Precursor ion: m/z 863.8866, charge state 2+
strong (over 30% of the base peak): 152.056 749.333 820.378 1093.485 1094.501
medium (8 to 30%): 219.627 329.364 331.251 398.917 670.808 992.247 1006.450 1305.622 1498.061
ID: LDSGNFSWAS(+27.99)EQTTR
Certainty: 0.15
Next best: LDSGNFSWASEQT(+27.99)TR (confidence 0.10); LDSGNFSWASEQTT(+27.99)R (confidence 0.10)
Peak assignments under the best match:
ion	m/z
y6	749.333
y7 +A	820.378
y8 +W	1006.450
y9 +S	1093.485

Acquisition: Organism: Caenorhabditis elegans. RNA pulldown study to find proteins that read 5-methylcytosine (m5C) and its oxidised derivatives (hm5C, hm5Cm, f5C) in C. elegans. Biotinylated RNA baits carrying modified cytosines in single-strand, double-strand and loop contexts were incubated with whole-worm lysates from gravid adults, with beads-only and unmodified-C baits as controls, in biological triplicate. Experimental condition: material: whole worm lysate, RNA bait pulldown; time: gravid adult; medium: NGM plates with E. coli HB101. Protease used: trypsin. Which instrument? Q Exactive. Charge deconvolution was applied to those fragments whose charge was readable.